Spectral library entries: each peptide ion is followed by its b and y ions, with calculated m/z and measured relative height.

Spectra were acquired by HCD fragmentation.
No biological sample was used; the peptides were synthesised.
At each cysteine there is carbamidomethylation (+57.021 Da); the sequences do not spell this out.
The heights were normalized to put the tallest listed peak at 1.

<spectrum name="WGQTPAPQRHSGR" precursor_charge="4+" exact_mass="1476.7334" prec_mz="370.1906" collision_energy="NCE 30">
<peaks>
  <p mz="175.119" intensity="0.040" assignment="y1"/>
  <p mz="232.140" intensity="0.010" assignment="y2"/>
  <p mz="244.108" intensity="0.020" assignment="b2"/>
  <p mz="279.819" intensity="0.090" assignment="y7 3+"/>
  <p mz="306.670" intensity="0.020" assignment="y5 2+"/>
  <p mz="319.172" intensity="0.040" assignment="y3"/>
  <p mz="335.849" intensity="0.020" assignment="y9 3+"/>
  <p mz="370.699" intensity="0.070" assignment="y6 2+"/>
  <p mz="372.167" intensity="0.020" assignment="b3"/>
  <p mz="419.226" intensity="1.000" assignment="y7 2+"/>
  <p mz="454.744" intensity="0.150" assignment="y8 2+"/>
  <p mz="456.231" intensity="0.030" assignment="y4"/>
  <p mz="473.214" intensity="0.080" assignment="b4"/>
  <p mz="503.270" intensity="0.310" assignment="y9 2+"/>
  <p mz="553.794" intensity="0.050" assignment="y10 2+"/>
</peaks>
</spectrum>

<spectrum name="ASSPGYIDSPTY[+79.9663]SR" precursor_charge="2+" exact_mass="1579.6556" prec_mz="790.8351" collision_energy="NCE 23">
<peaks>
  <p mz="175.119" intensity="0.010" assignment="y1"/>
  <p mz="262.151" intensity="0.020" assignment="y2"/>
  <p mz="563.246" intensity="0.050" assignment="b6"/>
  <p mz="591.247" intensity="0.010" assignment="y9 2+"/>
  <p mz="668.284" intensity="1.000" assignment="y11 2+"/>
  <p mz="676.330" intensity="0.050" assignment="b7"/>
  <p mz="703.281" intensity="0.140" assignment="y5"/>
  <p mz="711.800" intensity="0.310" assignment="y12 2+"/>
  <p mz="755.317" intensity="0.020" assignment="y13 2+"/>
  <p mz="791.357" intensity="0.820" assignment="b8"/>
  <p mz="878.389" intensity="0.020" assignment="b9"/>
  <p mz="905.340" intensity="0.220" assignment="y7"/>
  <p mz="1018.424" intensity="0.170" assignment="y8"/>
  <p mz="1181.487" intensity="0.030" assignment="y9"/>
  <p mz="1238.509" intensity="0.030" assignment="y10"/>
  <p mz="1335.562" intensity="0.040" assignment="y11"/>
</peaks>
</spectrum>

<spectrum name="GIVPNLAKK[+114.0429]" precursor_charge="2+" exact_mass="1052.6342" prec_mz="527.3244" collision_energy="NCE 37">
<peaks>
  <p mz="171.113" intensity="0.650" assignment="b2"/>
  <p mz="261.156" intensity="0.240" assignment="y1"/>
  <p mz="270.181" intensity="0.090" assignment="b3"/>
  <p mz="389.251" intensity="0.580" assignment="y2"/>
  <p mz="392.737" intensity="0.530" assignment="y6 2+"/>
  <p mz="442.272" intensity="0.050" assignment="y7 2+"/>
  <p mz="460.288" intensity="0.390" assignment="y3"/>
  <p mz="573.372" intensity="0.340" assignment="y4"/>
  <p mz="687.415" intensity="0.410" assignment="y5"/>
  <p mz="784.468" intensity="1.000" assignment="y6"/>
  <p mz="883.536" intensity="0.060" assignment="y7"/>
</peaks>
</spectrum>

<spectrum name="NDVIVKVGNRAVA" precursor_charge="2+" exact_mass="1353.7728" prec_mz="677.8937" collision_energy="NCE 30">
<peaks>
  <p mz="230.077" intensity="0.370" assignment="b2"/>
  <p mz="329.146" intensity="1.000" assignment="b3"/>
  <p mz="407.748" intensity="0.060" assignment="y8 2+"/>
  <p mz="416.262" intensity="0.020" assignment="y4"/>
  <p mz="442.230" intensity="0.440" assignment="b4"/>
  <p mz="457.283" intensity="0.090" assignment="y9 2+"/>
  <p mz="513.825" intensity="0.140" assignment="y10 2+"/>
  <p mz="530.305" intensity="0.050" assignment="y5"/>
  <p mz="541.298" intensity="0.120" assignment="b5"/>
  <p mz="548.317" intensity="0.040" assignment="b10 2+"/>
  <p mz="563.359" intensity="0.290" assignment="y11 2+"/>
  <p mz="583.836" intensity="0.060" assignment="b11 2+"/>
  <p mz="587.326" intensity="0.430" assignment="y6"/>
  <p mz="620.872" intensity="0.050" assignment="y12 2+"/>
  <p mz="633.370" intensity="0.120" assignment="b12 2+"/>
  <p mz="669.393" intensity="0.210" assignment="b6"/>
  <p mz="686.394" intensity="0.510" assignment="y7"/>
  <p mz="768.461" intensity="0.120" assignment="b7"/>
  <p mz="814.489" intensity="0.540" assignment="y8"/>
  <p mz="825.483" intensity="0.030" assignment="b8"/>
  <p mz="913.558" intensity="0.570" assignment="y9"/>
  <p mz="1026.642" intensity="0.300" assignment="y10"/>
  <p mz="1125.710" intensity="0.030" assignment="y11"/>
</peaks>
</spectrum>

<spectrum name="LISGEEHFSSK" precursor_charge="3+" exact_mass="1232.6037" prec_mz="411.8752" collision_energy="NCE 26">
<peaks>
  <p mz="147.113" intensity="0.060" assignment="y1"/>
  <p mz="227.175" intensity="0.100" assignment="b2"/>
  <p mz="234.145" intensity="0.050" assignment="y2"/>
  <p mz="303.156" intensity="0.020" assignment="y5 2+"/>
  <p mz="321.177" intensity="0.080" assignment="y3"/>
  <p mz="367.677" intensity="0.020" assignment="y6 2+"/>
  <p mz="432.198" intensity="0.050" assignment="y7 2+"/>
  <p mz="460.709" intensity="0.210" assignment="y8 2+"/>
  <p mz="468.245" intensity="0.110" assignment="y4"/>
  <p mz="504.225" intensity="1.000" assignment="y9 2+"/>
  <p mz="560.767" intensity="0.100" assignment="y10 2+"/>
  <p mz="605.304" intensity="0.110" assignment="y5"/>
  <p mz="734.347" intensity="0.100" assignment="y6"/>
  <p mz="863.389" intensity="0.050" assignment="y7"/>
  <p mz="920.411" intensity="0.070" assignment="y8"/>
  <p mz="1007.443" intensity="0.050" assignment="y9"/>
</peaks>
</spectrum>

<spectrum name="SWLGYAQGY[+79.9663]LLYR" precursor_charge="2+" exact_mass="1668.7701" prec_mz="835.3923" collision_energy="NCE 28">
<peaks>
  <p mz="175.119" intensity="0.130" assignment="y1"/>
  <p mz="274.119" intensity="1.000" assignment="b2"/>
  <p mz="338.182" intensity="0.150" assignment="y2"/>
  <p mz="387.203" intensity="0.120" assignment="b3"/>
  <p mz="444.224" intensity="0.150" assignment="b4"/>
  <p mz="451.266" intensity="0.080" assignment="y3"/>
  <p mz="496.734" intensity="0.020" assignment="y7 2+"/>
  <p mz="532.252" intensity="0.040" assignment="y8 2+"/>
  <p mz="564.350" intensity="0.070" assignment="y4"/>
  <p mz="607.287" intensity="0.070" assignment="b5"/>
  <p mz="613.784" intensity="0.040" assignment="y9 2+"/>
  <p mz="678.325" intensity="0.030" assignment="b6"/>
  <p mz="698.837" intensity="0.230" assignment="y11 2+"/>
  <p mz="807.380" intensity="0.090" assignment="y5"/>
  <p mz="864.402" intensity="0.600" assignment="y6"/>
  <p mz="992.460" intensity="0.110" assignment="y7"/>
  <p mz="1063.497" intensity="0.820" assignment="y8"/>
  <p mz="1226.561" intensity="0.260" assignment="y9"/>
  <p mz="1283.582" intensity="0.890" assignment="y10"/>
  <p mz="1396.666" intensity="0.230" assignment="y11"/>
</peaks>
</spectrum>

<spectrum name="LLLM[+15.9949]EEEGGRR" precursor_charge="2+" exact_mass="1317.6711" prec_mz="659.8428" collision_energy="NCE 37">
<peaks>
  <p mz="175.119" intensity="0.670" assignment="y1"/>
  <p mz="227.175" intensity="1.000" assignment="b2"/>
  <p mz="287.656" intensity="0.080" assignment="y5 2+"/>
  <p mz="340.259" intensity="0.140" assignment="b3"/>
  <p mz="352.178" intensity="0.160" assignment="y6 2+"/>
  <p mz="416.699" intensity="0.090" assignment="y7 2+"/>
  <p mz="445.263" intensity="0.200" assignment="y4"/>
  <p mz="490.217" intensity="0.060" assignment="y8 2+"/>
  <p mz="546.759" intensity="0.100" assignment="y9 2+"/>
  <p mz="574.306" intensity="0.150" assignment="y5"/>
  <p mz="603.301" intensity="0.070" assignment="y10 2+"/>
  <p mz="703.348" intensity="0.110" assignment="y6"/>
  <p mz="832.391" intensity="0.110" assignment="y7"/>
  <p mz="979.426" intensity="0.040" assignment="y8"/>
</peaks>
</spectrum>

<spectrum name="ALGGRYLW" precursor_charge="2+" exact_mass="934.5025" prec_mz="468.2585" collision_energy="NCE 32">
<peaks>
  <p mz="185.128" intensity="0.120" assignment="b2"/>
  <p mz="205.097" intensity="0.080" assignment="y1"/>
  <p mz="318.181" intensity="0.020" assignment="y2"/>
  <p mz="432.740" intensity="0.010" assignment="y7 2+"/>
  <p mz="455.272" intensity="0.020" assignment="b5"/>
  <p mz="618.336" intensity="0.030" assignment="b6"/>
  <p mz="694.367" intensity="0.050" assignment="y5"/>
  <p mz="731.420" intensity="0.060" assignment="b7"/>
  <p mz="751.389" intensity="1.000" assignment="y6"/>
  <p mz="864.473" intensity="0.040" assignment="y7"/>
</peaks>
</spectrum>

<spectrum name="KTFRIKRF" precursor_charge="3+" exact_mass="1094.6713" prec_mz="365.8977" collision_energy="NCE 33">
<peaks>
  <p mz="166.086" intensity="0.020" assignment="y1"/>
  <p mz="322.187" intensity="0.030" assignment="y2"/>
  <p mz="360.237" intensity="0.160" assignment="y5 2+"/>
  <p mz="433.772" intensity="0.180" assignment="y6 2+"/>
  <p mz="450.282" intensity="0.050" assignment="y3"/>
  <p mz="484.295" intensity="1.000" assignment="y7 2+"/>
  <p mz="563.366" intensity="0.100" assignment="y4"/>
  <p mz="646.404" intensity="0.090" assignment="b5"/>
</peaks>
</spectrum>

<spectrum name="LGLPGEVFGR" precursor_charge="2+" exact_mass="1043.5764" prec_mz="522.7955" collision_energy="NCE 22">
<peaks>
  <p mz="171.113" intensity="0.030" assignment="b2"/>
  <p mz="284.197" intensity="0.150" assignment="b3"/>
  <p mz="379.209" intensity="0.020" assignment="y3"/>
  <p mz="381.201" intensity="1.000" assignment="y7 2+"/>
  <p mz="437.743" intensity="0.140" assignment="y8 2+"/>
  <p mz="478.277" intensity="0.020" assignment="y4"/>
  <p mz="664.341" intensity="0.040" assignment="y6"/>
  <p mz="761.394" intensity="0.560" assignment="y7"/>
  <p mz="931.500" intensity="0.030" assignment="y9"/>
</peaks>
</spectrum>

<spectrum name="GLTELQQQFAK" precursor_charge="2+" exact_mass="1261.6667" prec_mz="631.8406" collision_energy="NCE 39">
<peaks>
  <p mz="147.113" intensity="0.875" assignment="y1"/>
  <p mz="171.113" intensity="0.950" assignment="b2"/>
  <p mz="218.150" intensity="0.837" assignment="y2"/>
  <p mz="272.160" intensity="0.638" assignment="b3"/>
  <p mz="311.171" intensity="0.012" assignment="y5 2+"/>
  <p mz="365.218" intensity="1.000" assignment="y3"/>
  <p mz="375.201" intensity="0.038" assignment="y6 2+"/>
  <p mz="401.203" intensity="0.175" assignment="b4"/>
  <p mz="431.743" intensity="0.025" assignment="y7 2+"/>
  <p mz="493.277" intensity="0.600" assignment="y4"/>
  <p mz="603.330" intensity="0.363" assignment="y10 2+"/>
  <p mz="621.336" intensity="0.712" assignment="y5"/>
  <p mz="642.346" intensity="0.025" assignment="b6"/>
  <p mz="749.394" intensity="0.700" assignment="y6"/>
  <p mz="862.478" intensity="0.900" assignment="y7"/>
  <p mz="991.521" intensity="0.312" assignment="y8"/>
  <p mz="1092.568" intensity="0.238" assignment="y9"/>
</peaks>
</spectrum>

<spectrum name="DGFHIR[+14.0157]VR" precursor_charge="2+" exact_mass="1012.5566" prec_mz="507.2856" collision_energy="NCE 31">
<peaks>
  <p mz="175.119" intensity="0.110" assignment="y1"/>
  <p mz="274.187" intensity="0.020" assignment="y2"/>
  <p mz="347.727" intensity="0.040" assignment="y5 2+"/>
  <p mz="370.696" intensity="0.020" assignment="b6 2+"/>
  <p mz="421.261" intensity="0.030" assignment="y6 2+"/>
  <p mz="449.772" intensity="1.000" assignment="y7 2+"/>
  <p mz="457.183" intensity="0.060" assignment="b4"/>
  <p mz="557.388" intensity="0.020" assignment="y4"/>
  <p mz="570.267" intensity="0.010" assignment="b5"/>
  <p mz="740.384" intensity="0.030" assignment="b6"/>
  <p mz="839.452" intensity="0.040" assignment="b7"/>
</peaks>
</spectrum>